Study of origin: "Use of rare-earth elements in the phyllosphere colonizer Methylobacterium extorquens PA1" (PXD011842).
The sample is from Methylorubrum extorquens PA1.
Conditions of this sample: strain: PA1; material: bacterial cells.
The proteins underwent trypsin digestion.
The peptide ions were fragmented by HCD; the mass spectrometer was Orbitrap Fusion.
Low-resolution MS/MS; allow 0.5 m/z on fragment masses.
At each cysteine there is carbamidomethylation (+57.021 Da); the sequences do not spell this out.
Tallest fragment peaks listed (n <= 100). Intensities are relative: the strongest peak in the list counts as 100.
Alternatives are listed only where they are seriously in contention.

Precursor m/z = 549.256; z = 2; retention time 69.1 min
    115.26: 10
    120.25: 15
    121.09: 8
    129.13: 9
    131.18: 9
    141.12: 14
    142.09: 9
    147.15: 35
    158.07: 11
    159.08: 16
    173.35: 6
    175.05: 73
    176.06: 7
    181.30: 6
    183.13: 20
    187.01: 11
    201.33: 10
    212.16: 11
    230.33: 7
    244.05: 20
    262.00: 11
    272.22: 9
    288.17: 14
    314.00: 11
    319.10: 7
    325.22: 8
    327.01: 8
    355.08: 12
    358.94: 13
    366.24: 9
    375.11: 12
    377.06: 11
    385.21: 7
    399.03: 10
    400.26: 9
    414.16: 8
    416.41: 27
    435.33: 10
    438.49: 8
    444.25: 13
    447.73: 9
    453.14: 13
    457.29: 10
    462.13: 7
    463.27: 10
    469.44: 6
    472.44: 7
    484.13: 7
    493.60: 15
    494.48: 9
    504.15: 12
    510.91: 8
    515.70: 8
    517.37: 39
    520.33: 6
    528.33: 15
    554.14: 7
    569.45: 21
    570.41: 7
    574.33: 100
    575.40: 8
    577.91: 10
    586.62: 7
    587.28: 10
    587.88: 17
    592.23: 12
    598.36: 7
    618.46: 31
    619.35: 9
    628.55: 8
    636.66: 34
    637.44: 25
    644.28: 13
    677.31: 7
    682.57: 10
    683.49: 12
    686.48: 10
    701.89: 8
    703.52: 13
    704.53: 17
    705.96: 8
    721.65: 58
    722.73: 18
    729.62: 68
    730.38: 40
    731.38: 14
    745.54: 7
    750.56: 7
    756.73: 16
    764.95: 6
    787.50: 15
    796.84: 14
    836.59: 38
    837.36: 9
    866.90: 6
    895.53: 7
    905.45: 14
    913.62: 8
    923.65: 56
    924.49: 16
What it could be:
- (carb)-MSDFGTQLR [high]
PTMs: carbamylation on the N-terminus
Chemical formula: C45H72N14O16S
Bonds covered: 6 of 8
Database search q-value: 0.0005
Protein match: Small ribosomal subunit protein uS4 (rpsD, A9W966)
Residues: 45-53
Species: Methylorubrum extorquens
Ion assignments: imm(F) = 120.25; a1+ = 147.15; b1+ or y1+ = 175.05; y2+ or y5++ = 288.17; b3+ = 377.06; y3+ = 416.41; y4+ = 517.37; y5+ = 574.33; y5+ isotope = 575.40; y6+ = 721.65; y6+ isotope = 722.73; y7+ = 836.59; a8+ = 895.53; b8-H2O+ or y8-H2O+ = 905.45; y8+ = 923.65; y8+ isotope = 924.49